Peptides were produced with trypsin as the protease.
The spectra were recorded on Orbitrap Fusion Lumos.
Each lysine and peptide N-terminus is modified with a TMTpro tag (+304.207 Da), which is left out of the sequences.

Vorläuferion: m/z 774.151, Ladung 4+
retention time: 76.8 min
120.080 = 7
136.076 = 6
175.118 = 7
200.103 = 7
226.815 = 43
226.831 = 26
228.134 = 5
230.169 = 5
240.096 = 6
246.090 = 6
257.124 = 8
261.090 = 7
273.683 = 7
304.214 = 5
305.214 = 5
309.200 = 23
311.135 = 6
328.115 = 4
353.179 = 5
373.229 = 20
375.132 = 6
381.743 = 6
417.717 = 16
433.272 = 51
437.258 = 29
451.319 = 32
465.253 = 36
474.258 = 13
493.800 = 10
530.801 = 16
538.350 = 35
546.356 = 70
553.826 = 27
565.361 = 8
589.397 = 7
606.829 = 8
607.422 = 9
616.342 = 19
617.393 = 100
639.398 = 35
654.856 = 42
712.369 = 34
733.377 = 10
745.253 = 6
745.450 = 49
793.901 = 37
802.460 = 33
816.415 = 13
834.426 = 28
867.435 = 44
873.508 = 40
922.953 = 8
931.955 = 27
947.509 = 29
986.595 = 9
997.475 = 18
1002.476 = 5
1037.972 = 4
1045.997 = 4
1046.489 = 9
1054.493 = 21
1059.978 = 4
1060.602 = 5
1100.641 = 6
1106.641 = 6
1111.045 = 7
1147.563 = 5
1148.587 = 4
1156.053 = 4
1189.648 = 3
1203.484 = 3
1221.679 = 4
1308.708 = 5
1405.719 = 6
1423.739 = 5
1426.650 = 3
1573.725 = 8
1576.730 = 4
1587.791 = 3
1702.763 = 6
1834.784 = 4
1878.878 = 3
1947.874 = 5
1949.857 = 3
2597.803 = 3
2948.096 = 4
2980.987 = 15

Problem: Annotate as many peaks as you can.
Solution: 175.118 [y1 +R]; 607.422 [y2 +K]; 304.214 [y2++]; 1106.641 [y6]; 553.826 [y6++]; 1221.679 [y7 +D]; 1308.708 [y8 +S]; 654.856 [y8++]; 1423.739 [y9 +D]; 712.369 [y9++]; 793.901 [y10++ +Y]; 867.435 [y11++ +F]; 931.955 [y12++ +E]; 997.475 [y13++ +M]; 1054.493 [y14++ +N]; 1111.045 [y15++ +L]; 433.272 [b1 +Q]; 546.356 [b2 +L]; 617.393 [b3 +A]; 745.450 [b4 +Q]; 873.508 [b5 +Q]; 986.595 [b6 +L]; 1100.641 [b7 +N]; 1405.719 [y9-H2O]; 922.953 [y12-H2O++]; 589.397 [a3]; 200.103 [AQ internal]; 228.134 [LN internal]; 246.090 [NM internal]; 257.124 [QQ internal]; 261.090 [ME internal]; 375.132 [NME internal]; 120.080 [imm. F]; 136.076 [imm. Y]; 305.214 [intact tag]

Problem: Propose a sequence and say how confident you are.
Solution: QLAQQLNMEFYDSDQEIEKR
Match confidence: 0.99

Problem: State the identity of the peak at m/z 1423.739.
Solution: Assignment for m/z 1423.739: y9, i.e. the last 9 residues (DSDQEIEKR), charge 1+.